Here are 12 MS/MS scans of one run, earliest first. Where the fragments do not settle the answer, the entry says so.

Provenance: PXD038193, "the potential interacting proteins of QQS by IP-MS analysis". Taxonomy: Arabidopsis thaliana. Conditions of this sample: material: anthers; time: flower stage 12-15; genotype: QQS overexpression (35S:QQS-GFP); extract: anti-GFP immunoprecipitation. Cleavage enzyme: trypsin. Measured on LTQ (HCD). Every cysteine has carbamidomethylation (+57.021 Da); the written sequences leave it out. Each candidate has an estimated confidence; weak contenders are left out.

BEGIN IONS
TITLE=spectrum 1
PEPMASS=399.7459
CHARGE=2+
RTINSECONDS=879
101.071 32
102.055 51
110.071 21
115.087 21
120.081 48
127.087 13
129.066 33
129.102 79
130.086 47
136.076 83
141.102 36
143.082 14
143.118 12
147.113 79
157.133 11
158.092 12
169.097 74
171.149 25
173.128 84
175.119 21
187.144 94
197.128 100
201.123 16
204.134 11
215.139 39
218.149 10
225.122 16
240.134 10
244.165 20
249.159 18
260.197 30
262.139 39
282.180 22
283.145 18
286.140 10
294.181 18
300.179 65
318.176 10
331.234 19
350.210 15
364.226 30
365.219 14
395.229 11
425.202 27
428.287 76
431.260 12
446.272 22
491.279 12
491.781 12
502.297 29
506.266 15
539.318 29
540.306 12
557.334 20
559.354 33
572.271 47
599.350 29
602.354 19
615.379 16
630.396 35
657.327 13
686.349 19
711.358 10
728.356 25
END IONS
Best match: APALAVTR
P(correct): 0.90
Fragment matches: 175.119 [y1+] | 446.272 [y4+] | 559.354 [y5+] | 630.396 [y6+] | 364.226 [y7++] | 169.097 [b2+] | 240.134 [b3+] | 158.092 [y1-NH3+] | 141.102 [a2+]

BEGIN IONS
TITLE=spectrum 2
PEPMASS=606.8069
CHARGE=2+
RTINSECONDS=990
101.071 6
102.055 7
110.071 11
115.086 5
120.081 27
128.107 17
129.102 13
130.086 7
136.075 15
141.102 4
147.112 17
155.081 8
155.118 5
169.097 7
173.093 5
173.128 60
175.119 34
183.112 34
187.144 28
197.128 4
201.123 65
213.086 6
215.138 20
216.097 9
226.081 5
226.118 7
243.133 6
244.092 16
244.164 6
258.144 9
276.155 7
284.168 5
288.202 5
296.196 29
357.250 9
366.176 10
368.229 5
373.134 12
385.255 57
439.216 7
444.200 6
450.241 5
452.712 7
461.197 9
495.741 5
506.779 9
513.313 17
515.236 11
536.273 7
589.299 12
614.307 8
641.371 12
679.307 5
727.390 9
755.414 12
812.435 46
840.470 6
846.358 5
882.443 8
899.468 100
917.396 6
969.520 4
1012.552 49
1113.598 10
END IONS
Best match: NEELLVACHK
P(correct): 0.90
Fragment matches: 147.112 [y1+] | 284.168 [y2+] | 444.200 [y3+] | 515.236 [y4+] | 614.307 [y5+] | 727.390 [y6+] | 840.470 [y7+] | 969.520 [y8+] | 244.092 [b2+] | 373.134 [b3+] | 129.102 [y1-H2O+] | 130.086 [y1-NH3+] | 226.081 [b2-H2O+] | 216.097 [a2+] | 102.055 [Imm-E] | 110.071 [Imm-H]
Likely also present: VTLSGNQQPIR (2+, m/z 606.84): 175.119 [y1+] | 201.123 [b2+] | 288.202 [y2+] | 385.255 [y3+] | 513.313 [y4+] | 641.371 [y5+] | 755.414 [y6+] | 812.435 [y7+] | 899.468 [y8+] | 1012.552 [y9+] | 1113.598 [y10+]

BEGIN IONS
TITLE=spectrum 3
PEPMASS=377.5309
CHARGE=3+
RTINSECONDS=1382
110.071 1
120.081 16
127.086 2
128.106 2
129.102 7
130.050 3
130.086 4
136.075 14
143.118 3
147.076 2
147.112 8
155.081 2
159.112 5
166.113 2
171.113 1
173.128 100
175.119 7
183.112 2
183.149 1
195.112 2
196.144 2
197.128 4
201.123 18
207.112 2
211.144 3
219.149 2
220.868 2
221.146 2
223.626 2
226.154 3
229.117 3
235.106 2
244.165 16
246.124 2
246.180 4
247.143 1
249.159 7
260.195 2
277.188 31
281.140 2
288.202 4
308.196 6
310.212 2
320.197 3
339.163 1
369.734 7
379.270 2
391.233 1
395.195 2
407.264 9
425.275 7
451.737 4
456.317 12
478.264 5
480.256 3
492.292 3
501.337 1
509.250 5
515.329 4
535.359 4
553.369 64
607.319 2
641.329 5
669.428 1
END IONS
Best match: LDLLDDDRR
P(correct): 0.90
Fragment matches: 175.119 [y1+] | 166.113 [y2++] | 223.626 [y3++] | 281.140 [y4++] | 395.195 [y6++] | 451.737 [y7++] | 509.250 [y8++] | 229.117 [b2+] | 201.123 [a2+]

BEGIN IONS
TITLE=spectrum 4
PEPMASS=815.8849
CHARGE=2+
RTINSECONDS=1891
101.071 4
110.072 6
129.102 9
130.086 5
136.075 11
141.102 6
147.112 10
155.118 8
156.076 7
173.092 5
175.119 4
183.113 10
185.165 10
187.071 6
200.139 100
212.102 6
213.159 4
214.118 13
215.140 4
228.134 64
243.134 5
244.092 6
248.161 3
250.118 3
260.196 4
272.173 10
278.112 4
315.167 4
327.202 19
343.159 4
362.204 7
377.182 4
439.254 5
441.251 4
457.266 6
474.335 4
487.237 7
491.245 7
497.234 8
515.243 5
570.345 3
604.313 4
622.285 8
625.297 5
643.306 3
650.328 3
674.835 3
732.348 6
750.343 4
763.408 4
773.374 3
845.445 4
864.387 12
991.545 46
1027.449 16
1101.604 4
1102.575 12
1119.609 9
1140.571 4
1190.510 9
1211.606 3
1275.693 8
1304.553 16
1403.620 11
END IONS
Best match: NIVNYYNQMENTK
P(correct): 0.90
Fragment matches: 147.112 [y1+] | 248.161 [y2+] | 362.204 [y3+] | 491.245 [y4+] | 622.285 [y5+] | 750.343 [y6+] | 864.387 [y7+] | 1027.449 [y8+] | 1190.510 [y9+] | 1304.553 [y10+] | 1403.620 [y11+] | 228.134 [b2+] | 327.202 [b3+] | 604.313 [b5+] | 129.102 [y1-H2O+] | 130.086 [y1-NH3+] | 200.139 [a2+] | 185.165 [internal IV-CO] | 213.159 [internal IV] | 214.118 [internal VN] | 244.092 [internal EN] | 250.118 [internal NY-CO] | 278.112 [internal NY] | 377.182 [internal VNY] | 101.071 [Imm-Q] | 136.075 [Imm-Y]

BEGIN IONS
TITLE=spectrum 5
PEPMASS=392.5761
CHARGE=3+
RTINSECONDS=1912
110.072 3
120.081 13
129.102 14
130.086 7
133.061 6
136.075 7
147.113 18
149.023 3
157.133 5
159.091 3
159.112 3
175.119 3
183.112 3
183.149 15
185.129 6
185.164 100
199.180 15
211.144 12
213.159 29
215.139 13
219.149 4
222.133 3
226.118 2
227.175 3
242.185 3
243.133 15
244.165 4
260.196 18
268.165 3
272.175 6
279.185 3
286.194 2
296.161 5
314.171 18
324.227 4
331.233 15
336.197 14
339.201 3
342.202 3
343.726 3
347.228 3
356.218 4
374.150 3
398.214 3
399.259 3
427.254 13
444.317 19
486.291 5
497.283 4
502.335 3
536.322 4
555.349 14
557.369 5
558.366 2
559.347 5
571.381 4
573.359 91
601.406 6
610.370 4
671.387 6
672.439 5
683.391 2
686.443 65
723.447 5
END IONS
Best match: LEPIIIVGHGK
P(correct): 0.90
Fragment matches: 147.113 [y1+] | 398.214 [y4+] | 497.283 [y5+] | 610.370 [y6+] | 723.447 [y7+] | 243.133 [b2+] | 129.102 [y1-H2O+] | 130.086 [y1-NH3+] | 215.139 [a2+] | 110.072 [Imm-H]

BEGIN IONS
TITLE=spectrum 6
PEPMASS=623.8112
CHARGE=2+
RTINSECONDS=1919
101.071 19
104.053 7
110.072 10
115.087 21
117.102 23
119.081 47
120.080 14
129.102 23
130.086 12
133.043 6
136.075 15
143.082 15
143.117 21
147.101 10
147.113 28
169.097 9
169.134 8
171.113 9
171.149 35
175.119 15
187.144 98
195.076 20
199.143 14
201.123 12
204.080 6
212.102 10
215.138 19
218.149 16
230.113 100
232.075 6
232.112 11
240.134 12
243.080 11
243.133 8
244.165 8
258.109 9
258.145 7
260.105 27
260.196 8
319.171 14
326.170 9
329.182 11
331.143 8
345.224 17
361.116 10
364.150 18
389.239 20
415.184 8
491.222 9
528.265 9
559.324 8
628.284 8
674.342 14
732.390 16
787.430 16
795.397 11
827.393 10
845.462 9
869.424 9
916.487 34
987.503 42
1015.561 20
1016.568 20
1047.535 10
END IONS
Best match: VCAELDVDGLR
P(correct): 0.99
Fragment matches: 175.119 [y1+] | 345.224 [y3+] | 559.324 [y5+] | 674.342 [y6+] | 787.430 [y7+] | 987.503 [y9+] | 260.105 [b2+] | 331.143 [b3+] | 232.112 [a2+] | 133.043 [Imm-C(cam)]
Likely also present: TQVADDLILEK (2+, m/z 622.84): 147.113 [y1+] | 230.113 [b2+] | 329.182 [b3+] | 389.239 [y3+] | 845.462 [y7+] | 1015.561 [y9+]

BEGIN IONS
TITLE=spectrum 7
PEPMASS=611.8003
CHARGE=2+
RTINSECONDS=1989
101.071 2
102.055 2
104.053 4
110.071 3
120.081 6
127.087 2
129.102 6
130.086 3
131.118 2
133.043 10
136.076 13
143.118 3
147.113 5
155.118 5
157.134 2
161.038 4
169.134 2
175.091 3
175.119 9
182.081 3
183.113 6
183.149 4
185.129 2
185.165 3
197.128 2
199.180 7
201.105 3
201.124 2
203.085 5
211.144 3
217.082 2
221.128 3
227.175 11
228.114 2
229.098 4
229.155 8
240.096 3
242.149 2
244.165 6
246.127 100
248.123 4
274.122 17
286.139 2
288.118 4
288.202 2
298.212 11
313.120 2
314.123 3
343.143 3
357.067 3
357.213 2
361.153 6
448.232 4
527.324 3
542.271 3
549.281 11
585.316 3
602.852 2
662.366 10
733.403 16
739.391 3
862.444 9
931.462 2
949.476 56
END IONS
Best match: CISEALTCLR
P(correct): 0.99
Fragment matches: 175.119 [y1+] | 288.202 [y2+] | 448.232 [y3+] | 549.281 [y4+] | 662.366 [y5+] | 733.403 [y6+] | 862.444 [y7+] | 949.476 [y8+] | 274.122 [b2+] | 361.153 [b3+] | 931.462 [y8-H2O+] | 343.143 [b3-H2O+] | 133.043 [a1+] | 246.127 [a2+] | 157.134 [internal AL-CO] | 183.113 [internal IS-H2O] | 185.129 [internal AL] | 201.124 [internal IS] | 217.082 [internal SE] | 288.118 [internal SEA] | 102.055 [Imm-E]

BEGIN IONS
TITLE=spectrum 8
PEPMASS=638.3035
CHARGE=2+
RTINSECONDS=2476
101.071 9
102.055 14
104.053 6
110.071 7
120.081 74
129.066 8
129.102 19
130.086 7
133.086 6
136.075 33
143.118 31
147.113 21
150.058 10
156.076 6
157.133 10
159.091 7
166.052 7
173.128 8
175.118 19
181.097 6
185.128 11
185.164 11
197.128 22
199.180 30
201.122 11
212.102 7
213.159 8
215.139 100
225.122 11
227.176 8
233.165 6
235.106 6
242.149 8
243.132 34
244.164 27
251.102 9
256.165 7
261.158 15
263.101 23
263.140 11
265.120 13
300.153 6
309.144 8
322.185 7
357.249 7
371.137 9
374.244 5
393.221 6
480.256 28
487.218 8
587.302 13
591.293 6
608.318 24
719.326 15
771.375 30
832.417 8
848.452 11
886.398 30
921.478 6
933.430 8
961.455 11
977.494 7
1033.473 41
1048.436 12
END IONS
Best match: EIFDYQSAFR
P(correct): 0.99
Fragment matches: 175.118 [y1+] | 322.185 [y2+] | 393.221 [y3+] | 480.256 [y4+] | 608.318 [y5+] | 771.375 [y6+] | 886.398 [y7+] | 1033.473 [y8+] | 243.132 [b2+] | 591.293 [y5-NH3+] | 225.122 [b2-H2O+] | 487.218 [b4-H2O+] | 102.055 [a1+] | 215.139 [a2+] | 233.165 [internal IF-CO] | 235.106 [internal FD-CO] | 261.158 [internal IF] | 263.101 [internal FD] | 101.071 [Imm-Q] | 120.081 [Imm-F] | 136.075 [Imm-Y]

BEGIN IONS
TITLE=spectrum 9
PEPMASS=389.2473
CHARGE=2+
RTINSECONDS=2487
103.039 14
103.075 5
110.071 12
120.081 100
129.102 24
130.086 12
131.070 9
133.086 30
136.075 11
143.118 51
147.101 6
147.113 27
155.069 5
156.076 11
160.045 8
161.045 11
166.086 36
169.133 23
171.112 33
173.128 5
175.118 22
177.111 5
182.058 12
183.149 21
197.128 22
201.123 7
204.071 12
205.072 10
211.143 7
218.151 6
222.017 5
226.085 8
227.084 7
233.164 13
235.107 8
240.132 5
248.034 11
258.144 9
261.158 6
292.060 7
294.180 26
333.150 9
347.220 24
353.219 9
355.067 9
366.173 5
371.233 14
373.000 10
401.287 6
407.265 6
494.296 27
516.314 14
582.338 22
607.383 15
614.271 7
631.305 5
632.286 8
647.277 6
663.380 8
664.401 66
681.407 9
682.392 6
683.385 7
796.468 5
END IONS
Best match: LGISLFK
P(correct): 0.90
Not ruled out: IGISLFK (prob. 0.05)
Leucine and isoleucine cannot be told apart here.
Fragment matches (first sequence): 147.113 [y1+] | 294.180 [y2+] | 407.265 [y3+] | 494.296 [y4+] | 607.383 [y5+] | 664.401 [y6+] | 171.112 [b2+] | 129.102 [y1-H2O+] | 130.086 [y1-NH3+] | 353.219 [b4-H2O+] | 143.118 [a2+] | 173.128 [internal IS-CO] | 201.123 [internal IS] | 233.164 [internal LF-CO] | 240.132 [internal GIS-H2O] | 258.144 [internal GIS] | 261.158 [internal LF] | 120.081 [Imm-F]

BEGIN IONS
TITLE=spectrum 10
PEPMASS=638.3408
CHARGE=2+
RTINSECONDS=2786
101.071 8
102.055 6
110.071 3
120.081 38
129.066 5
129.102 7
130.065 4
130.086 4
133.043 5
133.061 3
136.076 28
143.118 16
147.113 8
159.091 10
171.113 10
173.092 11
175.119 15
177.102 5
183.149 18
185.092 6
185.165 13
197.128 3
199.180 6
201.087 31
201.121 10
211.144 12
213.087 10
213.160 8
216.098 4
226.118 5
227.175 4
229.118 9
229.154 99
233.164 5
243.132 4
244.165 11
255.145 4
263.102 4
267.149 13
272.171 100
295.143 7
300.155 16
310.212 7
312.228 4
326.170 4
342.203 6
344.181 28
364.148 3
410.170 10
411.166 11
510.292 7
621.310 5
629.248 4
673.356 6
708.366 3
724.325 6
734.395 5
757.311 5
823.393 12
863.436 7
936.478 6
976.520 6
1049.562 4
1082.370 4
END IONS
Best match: AEVLELMM(+15.99)VPK
P(correct): 0.55
Not ruled out: AEVLELM(+15.99)MVPK (prob. 0.35)
Positional isomers that this scan does not fully resolve.
Fragment matches (first sequence): 147.113 [y1+] | 244.165 [y2+] | 621.310 [y5+] | 734.395 [y6+] | 863.436 [y7+] | 976.520 [y8+] | 201.087 [b2+] | 300.155 [b3+] | 129.102 [y1-H2O+] | 130.086 [y1-NH3+] | 173.092 [a2+] | 102.055 [Imm-E]

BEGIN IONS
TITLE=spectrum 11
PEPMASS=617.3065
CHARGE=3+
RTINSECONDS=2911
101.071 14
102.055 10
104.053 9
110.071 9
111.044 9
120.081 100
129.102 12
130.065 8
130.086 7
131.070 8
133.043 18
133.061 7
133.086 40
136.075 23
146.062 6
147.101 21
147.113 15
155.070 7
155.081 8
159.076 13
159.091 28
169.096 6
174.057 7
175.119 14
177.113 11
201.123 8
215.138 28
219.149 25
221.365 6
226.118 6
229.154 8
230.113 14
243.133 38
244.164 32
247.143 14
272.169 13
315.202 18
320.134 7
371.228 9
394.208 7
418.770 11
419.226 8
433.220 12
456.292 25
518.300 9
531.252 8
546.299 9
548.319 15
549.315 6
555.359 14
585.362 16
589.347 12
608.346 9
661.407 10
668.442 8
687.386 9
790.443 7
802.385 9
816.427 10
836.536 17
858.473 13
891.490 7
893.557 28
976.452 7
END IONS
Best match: LPGGSITFTCESWVAPK
P(correct): 0.45
Not ruled out: LPGGSLTFTCESWVAPK (prob. 0.45)
Leucine and isoleucine cannot be told apart here.
Fragment matches (first sequence): 147.113 [y1+] | 244.164 [y2+] | 315.202 [y3+] | 687.386 [y6+] | 816.427 [y7+] | 976.452 [y8+] | 129.102 [y1-H2O+] | 130.086 [y1-NH3+] | 394.208 [b5-H2O+] | 608.346 [b7-H2O+] | 102.055 [Imm-E] | 120.081 [Imm-F] | 133.043 [Imm-C(cam)] | 159.091 [Imm-W]

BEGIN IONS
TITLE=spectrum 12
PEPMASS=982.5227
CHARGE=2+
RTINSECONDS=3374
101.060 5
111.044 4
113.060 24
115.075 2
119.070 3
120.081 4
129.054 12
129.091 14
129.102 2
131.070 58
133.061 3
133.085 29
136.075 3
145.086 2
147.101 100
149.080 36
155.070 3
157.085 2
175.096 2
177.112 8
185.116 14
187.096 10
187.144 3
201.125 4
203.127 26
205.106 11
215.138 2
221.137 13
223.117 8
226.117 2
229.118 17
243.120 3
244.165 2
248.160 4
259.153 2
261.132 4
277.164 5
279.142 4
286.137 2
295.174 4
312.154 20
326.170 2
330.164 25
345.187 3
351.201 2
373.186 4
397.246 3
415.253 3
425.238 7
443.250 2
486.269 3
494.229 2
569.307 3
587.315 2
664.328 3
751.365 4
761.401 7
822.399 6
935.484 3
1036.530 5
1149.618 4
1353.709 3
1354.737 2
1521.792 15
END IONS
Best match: VETLPAGFLTIASGLMDTK
P(correct): 0.99
Fragment matches: 248.160 [y2+] | 494.229 [y4+] | 664.328 [y6+] | 751.365 [y7+] | 822.399 [y8+] | 935.484 [y9+] | 1036.530 [y10+] | 1149.618 [y11+] | 1353.709 [y13+] | 1521.792 [y15+] | 761.401 [y15++] | 229.118 [b2+] | 330.164 [b3+] | 443.250 [b4+] | 129.102 [y1-H2O+] | 312.154 [b3-H2O+] | 425.238 [b4-H2O+] | 201.125 [a2+] | 415.253 [a4+] | 226.117 [internal PAG] | 373.186 [internal PAGF] | 486.269 [internal PAGFL] | 587.315 [internal PAGFLT] | 120.081 [Imm-F]